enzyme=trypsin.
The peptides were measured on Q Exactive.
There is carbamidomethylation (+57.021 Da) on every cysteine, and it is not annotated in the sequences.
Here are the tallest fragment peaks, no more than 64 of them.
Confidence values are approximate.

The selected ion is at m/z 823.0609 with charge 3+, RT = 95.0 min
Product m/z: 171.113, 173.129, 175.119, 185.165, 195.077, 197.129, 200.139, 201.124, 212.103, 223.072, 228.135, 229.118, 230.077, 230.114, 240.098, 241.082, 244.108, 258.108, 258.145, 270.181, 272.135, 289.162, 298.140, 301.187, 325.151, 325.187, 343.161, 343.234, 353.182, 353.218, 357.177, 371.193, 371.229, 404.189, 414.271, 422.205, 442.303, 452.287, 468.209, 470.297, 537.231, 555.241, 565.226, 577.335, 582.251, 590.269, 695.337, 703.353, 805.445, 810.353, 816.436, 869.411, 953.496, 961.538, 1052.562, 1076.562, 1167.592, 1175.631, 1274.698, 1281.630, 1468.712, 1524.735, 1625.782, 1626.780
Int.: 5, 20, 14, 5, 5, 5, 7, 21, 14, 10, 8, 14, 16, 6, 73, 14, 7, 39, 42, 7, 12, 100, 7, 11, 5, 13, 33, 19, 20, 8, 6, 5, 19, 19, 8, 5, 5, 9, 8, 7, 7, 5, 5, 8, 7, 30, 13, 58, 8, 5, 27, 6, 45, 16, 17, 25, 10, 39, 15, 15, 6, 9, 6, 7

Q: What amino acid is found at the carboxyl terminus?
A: Arginine [R].

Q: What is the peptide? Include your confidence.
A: EQLDNLETGWNDVHILWDNR, 99%

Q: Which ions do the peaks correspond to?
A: y1 175.12, int(NL-CO) 200.14, int(LD-CO) 201.12, int(NL) 228.14, int(LD) 229.12, int(DN) 230.08, a2 230.11, b2-H2O 240.10, b2-NH3 241.08, int(GW) 244.11, b2 258.11, y2-NH3 272.14, y2 289.16, int(LDN) 343.16, b3-H2O 353.18, int(QLD) 357.18, b3 371.19, y3 404.19, b4-H2O 468.21, b5-H2O 582.25, y4 590.27, b6-H2O 695.34, y5 703.35, y6 816.44, y14-NH3++ 869.41, y7 953.50, y8 1052.56, y9 1167.59, y10 1281.63, y12 1524.74, y13 1625.78, y13 isotope 1626.78

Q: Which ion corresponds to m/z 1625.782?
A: Ion y13 is the peak at m/z 1625.782: the last 13 residues (TGWNDVHILWDNR), charge 1+.

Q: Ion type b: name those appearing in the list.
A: b2 and b3.

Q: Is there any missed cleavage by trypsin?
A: No.

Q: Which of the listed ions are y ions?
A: y1, y2, y3, y4, y5, y6, y7, y8, y9, y10, y12 and y13.